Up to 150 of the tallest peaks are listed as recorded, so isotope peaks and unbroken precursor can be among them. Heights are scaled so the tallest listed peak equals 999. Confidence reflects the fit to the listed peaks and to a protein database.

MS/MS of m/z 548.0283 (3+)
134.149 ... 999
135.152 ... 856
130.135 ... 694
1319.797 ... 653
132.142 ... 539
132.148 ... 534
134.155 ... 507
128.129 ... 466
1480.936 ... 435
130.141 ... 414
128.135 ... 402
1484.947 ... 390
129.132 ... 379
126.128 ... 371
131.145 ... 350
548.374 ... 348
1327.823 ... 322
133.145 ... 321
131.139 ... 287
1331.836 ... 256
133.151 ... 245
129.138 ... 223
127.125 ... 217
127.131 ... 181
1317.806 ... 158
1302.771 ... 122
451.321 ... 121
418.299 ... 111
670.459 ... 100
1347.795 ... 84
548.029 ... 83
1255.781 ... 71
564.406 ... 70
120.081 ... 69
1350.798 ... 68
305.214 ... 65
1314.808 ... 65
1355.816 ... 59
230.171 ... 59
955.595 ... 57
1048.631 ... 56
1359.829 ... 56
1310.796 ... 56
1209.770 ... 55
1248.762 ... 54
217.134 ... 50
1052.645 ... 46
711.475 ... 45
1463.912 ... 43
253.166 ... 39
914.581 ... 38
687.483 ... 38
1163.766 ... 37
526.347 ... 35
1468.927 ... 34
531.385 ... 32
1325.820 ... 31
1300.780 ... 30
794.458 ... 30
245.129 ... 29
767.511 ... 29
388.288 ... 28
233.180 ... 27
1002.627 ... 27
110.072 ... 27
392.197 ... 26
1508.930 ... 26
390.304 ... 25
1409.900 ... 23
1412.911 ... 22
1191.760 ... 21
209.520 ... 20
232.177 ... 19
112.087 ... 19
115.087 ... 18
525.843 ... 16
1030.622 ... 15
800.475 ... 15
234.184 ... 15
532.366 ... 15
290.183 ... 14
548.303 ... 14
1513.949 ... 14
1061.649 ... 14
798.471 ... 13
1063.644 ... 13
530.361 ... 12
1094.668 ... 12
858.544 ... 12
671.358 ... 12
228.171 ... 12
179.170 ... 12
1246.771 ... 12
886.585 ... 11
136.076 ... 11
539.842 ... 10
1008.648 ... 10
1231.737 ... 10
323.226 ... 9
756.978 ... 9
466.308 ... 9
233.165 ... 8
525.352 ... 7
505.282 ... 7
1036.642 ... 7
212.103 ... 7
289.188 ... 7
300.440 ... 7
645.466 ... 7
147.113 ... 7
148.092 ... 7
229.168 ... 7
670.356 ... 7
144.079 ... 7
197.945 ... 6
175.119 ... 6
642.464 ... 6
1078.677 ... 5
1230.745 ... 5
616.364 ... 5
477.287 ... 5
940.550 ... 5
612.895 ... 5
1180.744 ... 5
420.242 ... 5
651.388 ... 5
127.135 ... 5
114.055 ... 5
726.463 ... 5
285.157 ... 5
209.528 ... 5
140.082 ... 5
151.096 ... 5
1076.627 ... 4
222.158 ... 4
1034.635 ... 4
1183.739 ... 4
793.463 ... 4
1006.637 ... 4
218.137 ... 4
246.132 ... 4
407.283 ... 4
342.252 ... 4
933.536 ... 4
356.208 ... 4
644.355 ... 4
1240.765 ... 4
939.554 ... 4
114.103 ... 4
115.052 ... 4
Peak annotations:
m/z 134.149: reporter
m/z 135.152: reporter
m/z 130.135: reporter
m/z 132.142: reporter
m/z 132.148: reporter
m/z 134.155: reporter
m/z 128.129: reporter
m/z 130.141: reporter
m/z 128.135: reporter
m/z 129.132: reporter
m/z 126.128: reporter
m/z 131.145: reporter
m/z 133.145: reporter
m/z 131.139: reporter
m/z 133.151: reporter
m/z 129.138: reporter
m/z 127.125: reporter
m/z 127.131: reporter
m/z 451.321: y1
m/z 418.299: b1
m/z 670.459: b3-NH3
m/z 548.029: prec^3
m/z 564.406: y2
m/z 120.081: imm(F)
m/z 305.214: tag ion
m/z 955.595: y5
m/z 711.475: y3
m/z 914.581: b5-NH3
m/z 687.483: b3
m/z 1163.766: a7
m/z 531.385: b2
m/z 767.511: b4-NH3
m/z 390.304: a1
m/z 1191.760: b7
m/z 112.087: imm(R-NH3)
m/z 1061.649: b6-NH3
m/z 1094.668: y6-NH3
m/z 858.544: y4
m/z 539.842: b6^2
m/z 466.308: b5^2
m/z 1078.677: b6
m/z 612.895: y7^2
m/z 127.135: reporter
Proposed sequence: (+304.21)-IIRPFFLK(+304.21) (high, 99%)
Theoretical neutral mass: 1641.0627 Da
Bond coverage: 7 of 7
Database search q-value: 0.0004
Source protein: Receptor expression-enhancing protein 5 (REEP5, Q00765)
Neutral mass: 1641.063 Da
Order not shown by the fragments: none

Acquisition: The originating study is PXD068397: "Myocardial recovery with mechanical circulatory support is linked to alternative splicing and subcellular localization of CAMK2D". Sample organism: Homo sapiens. The peptides result from digestion with trypsin. The experiment used Q Exactive HF-X as its mass spectrometer. Fragments with a clear isotope pattern were recalculated as singly charged ions.